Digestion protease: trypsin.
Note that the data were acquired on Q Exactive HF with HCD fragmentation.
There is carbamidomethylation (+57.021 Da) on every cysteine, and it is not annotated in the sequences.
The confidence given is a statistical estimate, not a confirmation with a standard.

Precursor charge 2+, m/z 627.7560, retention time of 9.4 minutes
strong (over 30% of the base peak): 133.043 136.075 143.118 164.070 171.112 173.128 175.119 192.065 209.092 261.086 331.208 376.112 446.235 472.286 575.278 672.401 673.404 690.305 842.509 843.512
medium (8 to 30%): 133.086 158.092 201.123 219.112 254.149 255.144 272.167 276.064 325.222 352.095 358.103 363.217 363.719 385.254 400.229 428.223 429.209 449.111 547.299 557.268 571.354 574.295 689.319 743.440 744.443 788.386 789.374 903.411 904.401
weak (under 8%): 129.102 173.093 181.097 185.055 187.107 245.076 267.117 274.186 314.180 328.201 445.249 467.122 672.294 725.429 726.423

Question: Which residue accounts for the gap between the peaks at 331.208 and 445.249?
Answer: The distance between the peaks is 114.041, which fits the residue mass of asparagine (N), 114.043.

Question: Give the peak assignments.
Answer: 175.119 is y1 | 274.186 is y2 | 331.208 is y3 | 445.249 is y4 | 574.295 is y5 | 689.319 is y6 | 788.386 is y7 | 903.411 is y8 | 192.065 is b1 | 352.095 is b2 | 467.122 is b3 | 158.092 is y1-NH3 | 314.180 is y3-NH3 | 428.223 is y4-NH3 | 557.268 is y5-NH3 | 672.294 is y6-NH3 | 449.111 is b3-H2O | 164.070 is a1 | 133.043 is imm. C(cam) | 136.075 is imm. Y

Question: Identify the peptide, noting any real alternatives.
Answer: (fo)-YCDVDENGVR
Confidence in the match: very likely